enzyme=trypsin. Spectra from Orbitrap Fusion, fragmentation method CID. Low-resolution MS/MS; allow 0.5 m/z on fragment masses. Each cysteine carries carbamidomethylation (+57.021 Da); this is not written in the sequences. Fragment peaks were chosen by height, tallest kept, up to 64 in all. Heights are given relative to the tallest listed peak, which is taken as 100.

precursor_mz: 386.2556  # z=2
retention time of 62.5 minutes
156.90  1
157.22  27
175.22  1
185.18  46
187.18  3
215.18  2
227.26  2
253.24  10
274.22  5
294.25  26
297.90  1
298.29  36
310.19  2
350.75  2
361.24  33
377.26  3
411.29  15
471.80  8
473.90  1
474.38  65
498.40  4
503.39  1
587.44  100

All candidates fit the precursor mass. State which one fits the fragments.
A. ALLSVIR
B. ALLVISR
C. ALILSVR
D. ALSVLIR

Answer: C

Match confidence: 98%
Explained peaks: {"a2": 157.22, "b2": 185.18, "y2": 274.22, "y5++": 294.25, "b3": 298.29, "y3": 361.24, "parent-H2O++": 377.26, "b4": 411.29, "y4": 474.38, "b5": 498.40, "y5": 587.44}